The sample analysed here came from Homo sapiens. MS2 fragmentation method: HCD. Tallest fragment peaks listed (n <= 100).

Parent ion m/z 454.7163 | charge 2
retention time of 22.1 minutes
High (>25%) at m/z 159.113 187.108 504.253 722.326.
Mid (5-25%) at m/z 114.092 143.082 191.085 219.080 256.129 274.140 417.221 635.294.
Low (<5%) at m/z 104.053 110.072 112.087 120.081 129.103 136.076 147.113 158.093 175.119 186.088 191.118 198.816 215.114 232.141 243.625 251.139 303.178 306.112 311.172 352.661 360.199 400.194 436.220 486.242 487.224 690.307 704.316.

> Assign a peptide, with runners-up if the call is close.
SVSMSGGAGR [near certain, 99%]

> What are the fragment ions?
104.053 is Imm-M; 112.087 is Imm-R-NH3; 158.093 is y1-NH3+; 159.113 is a2+; 175.119 is y1+; 186.088 is int GGA; 187.108 is b2+; 191.085 is int SM-CO; 215.114 is y2-NH3+; 219.080 is int SM; 232.141 is y2+; 243.625 is y6-H2O++; 256.129 is b3-H2O+; 274.140 is b3+; 303.178 is y3+; 306.112 is int SMS; 352.661 is y8-H2O++; 360.199 is y4+; 400.194 is y5-NH3+; 417.221 is y5+; 486.242 is y6-H2O+; 487.224 is y6-NH3+; 504.253 is y6+; 635.294 is y7+; 704.316 is y8-H2O+; 722.326 is y8+

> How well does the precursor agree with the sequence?
Computed m/z 454.7164, giving -0.1 ppm error.

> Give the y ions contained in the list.
y1, y2, y3, y4, y5, y6, y7 and y8.

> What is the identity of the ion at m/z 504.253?
The annotation at m/z 504.253 is y6+, which stands for the last 6 residues (SGGAGR), charge 1+.

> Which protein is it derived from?
Keratin, type II cytoskeletal 4 (KRT4, P19013), residues 32 to 41.